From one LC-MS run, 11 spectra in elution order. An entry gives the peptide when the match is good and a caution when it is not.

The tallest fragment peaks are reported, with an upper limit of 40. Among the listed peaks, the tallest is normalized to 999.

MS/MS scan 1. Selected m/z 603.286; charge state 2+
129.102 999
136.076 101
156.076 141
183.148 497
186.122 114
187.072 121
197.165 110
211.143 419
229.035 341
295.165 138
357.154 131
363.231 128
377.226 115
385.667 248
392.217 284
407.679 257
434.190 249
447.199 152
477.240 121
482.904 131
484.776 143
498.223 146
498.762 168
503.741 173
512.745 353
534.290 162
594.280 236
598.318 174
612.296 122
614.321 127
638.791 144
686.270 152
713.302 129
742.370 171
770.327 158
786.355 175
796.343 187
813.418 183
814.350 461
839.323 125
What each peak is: 295.165 is y2 +LY | 392.217 is y3 +P | 186.122 is b2 +KG | 713.302 is b6 | 357.154 is b6++ | 814.350 is b7 +T | 407.679 is b7++ | 512.745 is b9++ +PL | 796.343 is b7-H2O | 447.199 is b8-H2O++ | 503.741 is b9-H2O++ | 786.355 is a7 | 594.280 is prec-H2O++ | 136.076 is imm(Y)
Shortlist:
1. KGETC[+57.0215]HTPLY | 0.90
Explained intensity: 34%
Source protein: Contactin-associated protein 1 (CNTNAP1, P78357)
Order taken from the database: K1-G2, E3-H6

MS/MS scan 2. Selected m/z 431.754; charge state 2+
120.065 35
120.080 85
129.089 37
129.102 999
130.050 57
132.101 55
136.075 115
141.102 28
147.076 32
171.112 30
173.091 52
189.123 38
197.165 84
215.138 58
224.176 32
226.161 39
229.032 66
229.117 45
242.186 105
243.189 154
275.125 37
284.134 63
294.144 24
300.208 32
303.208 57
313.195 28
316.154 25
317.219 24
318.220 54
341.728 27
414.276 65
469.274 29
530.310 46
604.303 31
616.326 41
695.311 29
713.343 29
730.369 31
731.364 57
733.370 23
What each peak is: 132.101 is y1 +I | 189.123 is y2 +G | 530.310 is y5 +DIL | 171.112 is y2-H2O | 120.080 is imm(F)
Shortlist:
1. KGFDILGI | 0.45

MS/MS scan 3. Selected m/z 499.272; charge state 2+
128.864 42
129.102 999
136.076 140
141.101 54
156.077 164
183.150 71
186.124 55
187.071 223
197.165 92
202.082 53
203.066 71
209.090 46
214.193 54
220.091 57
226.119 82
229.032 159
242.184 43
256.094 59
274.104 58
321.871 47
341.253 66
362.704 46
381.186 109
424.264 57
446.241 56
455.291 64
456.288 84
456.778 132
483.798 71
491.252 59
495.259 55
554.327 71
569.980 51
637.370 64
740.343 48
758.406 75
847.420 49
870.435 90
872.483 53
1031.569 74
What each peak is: no assignments
Shortlist: none found

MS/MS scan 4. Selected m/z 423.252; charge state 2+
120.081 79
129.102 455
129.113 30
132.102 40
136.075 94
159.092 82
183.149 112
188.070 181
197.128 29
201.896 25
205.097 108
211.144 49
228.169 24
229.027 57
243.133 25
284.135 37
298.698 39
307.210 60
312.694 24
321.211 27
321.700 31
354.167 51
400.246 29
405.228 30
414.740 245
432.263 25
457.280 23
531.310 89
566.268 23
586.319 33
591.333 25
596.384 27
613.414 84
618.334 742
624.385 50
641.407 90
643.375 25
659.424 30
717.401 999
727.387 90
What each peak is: 205.097 is y1 +W | 618.334 is y5 | 717.401 is y6 +V | 228.169 is b2 +KV | 641.407 is b6 | 321.211 is b6++ | 211.144 is b2-NH3 | 624.385 is b6-NH3 | 312.694 is b6-NH3++ | 613.414 is a6 | 414.740 is prec-NH3++ | 129.113 is imm(R) | 159.092 is imm(W)
Shortlist:
1. KVSRGLW | 0.80

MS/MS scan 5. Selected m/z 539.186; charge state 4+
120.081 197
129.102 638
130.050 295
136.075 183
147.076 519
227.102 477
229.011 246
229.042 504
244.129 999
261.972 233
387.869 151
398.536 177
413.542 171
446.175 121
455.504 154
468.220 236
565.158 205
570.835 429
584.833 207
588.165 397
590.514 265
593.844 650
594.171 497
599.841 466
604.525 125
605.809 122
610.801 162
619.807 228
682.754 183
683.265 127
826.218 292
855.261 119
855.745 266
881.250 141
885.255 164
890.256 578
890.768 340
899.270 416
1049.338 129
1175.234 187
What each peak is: no assignments
Shortlist: no reliable match

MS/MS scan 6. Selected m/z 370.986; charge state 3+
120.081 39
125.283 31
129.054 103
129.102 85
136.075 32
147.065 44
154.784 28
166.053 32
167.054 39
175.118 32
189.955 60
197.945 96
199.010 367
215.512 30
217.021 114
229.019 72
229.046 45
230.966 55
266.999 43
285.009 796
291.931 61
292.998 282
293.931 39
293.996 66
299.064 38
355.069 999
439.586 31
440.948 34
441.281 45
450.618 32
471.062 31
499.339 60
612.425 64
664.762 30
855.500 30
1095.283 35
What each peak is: no assignments
Shortlist: no peptide assigned

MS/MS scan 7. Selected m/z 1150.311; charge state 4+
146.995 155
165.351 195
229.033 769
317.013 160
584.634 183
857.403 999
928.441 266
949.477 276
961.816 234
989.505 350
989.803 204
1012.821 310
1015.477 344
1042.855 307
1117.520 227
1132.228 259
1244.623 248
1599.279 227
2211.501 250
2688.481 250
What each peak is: no assignments
Shortlist: no reliable match

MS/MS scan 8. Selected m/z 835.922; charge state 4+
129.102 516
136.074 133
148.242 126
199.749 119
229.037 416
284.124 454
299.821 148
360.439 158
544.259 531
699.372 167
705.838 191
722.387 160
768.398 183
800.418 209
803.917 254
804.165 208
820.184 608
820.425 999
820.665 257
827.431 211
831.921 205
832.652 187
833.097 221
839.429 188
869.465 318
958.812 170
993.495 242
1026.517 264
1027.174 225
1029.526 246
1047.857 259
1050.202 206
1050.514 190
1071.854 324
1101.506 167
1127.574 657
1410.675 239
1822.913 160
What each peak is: no assignments
Shortlist: unassigned

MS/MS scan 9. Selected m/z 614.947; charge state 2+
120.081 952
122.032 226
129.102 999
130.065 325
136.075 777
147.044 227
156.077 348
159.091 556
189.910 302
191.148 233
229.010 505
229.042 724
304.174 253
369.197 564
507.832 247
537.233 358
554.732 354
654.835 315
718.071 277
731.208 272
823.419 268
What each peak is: no assignments
Shortlist: unassigned

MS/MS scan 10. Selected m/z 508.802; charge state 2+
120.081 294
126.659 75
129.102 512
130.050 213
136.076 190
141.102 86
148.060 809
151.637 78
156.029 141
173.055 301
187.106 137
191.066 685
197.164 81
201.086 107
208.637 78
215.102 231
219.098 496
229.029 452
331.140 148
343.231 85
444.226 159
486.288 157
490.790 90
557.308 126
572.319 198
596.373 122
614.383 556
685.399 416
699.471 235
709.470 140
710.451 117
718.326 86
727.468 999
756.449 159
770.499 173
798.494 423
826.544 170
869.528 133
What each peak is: 191.066 is y2 +DG | 343.231 is b3 +KLT | 614.383 is b6 +LSA | 727.468 is b7 +L | 826.544 is b8 +V | 173.055 is y2-H2O | 596.373 is b6-H2O | 710.451 is b7-NH3 | 699.471 is a7
Shortlist:
1. KLTLSALVDG | 0.90
Explained intensity: 34%
Source protein: Non-selective voltage-gated ion channel VDAC2 (VDAC2, P45880)
Order taken from the database: K1-T3, L4-A6, D9-G10

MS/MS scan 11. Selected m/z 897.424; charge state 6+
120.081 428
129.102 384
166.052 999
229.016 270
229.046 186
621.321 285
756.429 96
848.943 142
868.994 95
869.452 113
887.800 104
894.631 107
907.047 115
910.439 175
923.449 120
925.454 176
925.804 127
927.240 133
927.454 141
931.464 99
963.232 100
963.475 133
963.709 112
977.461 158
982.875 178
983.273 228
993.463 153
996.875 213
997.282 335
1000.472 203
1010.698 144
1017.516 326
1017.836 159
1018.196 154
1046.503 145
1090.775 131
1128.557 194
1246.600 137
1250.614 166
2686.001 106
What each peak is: no assignments
Shortlist: none found

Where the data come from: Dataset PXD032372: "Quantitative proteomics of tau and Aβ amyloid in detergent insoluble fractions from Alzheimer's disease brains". Sample from Homo sapiens. The protease used was Lys-N. Instrument: Orbitrap Eclipse (fragmentation by HCD).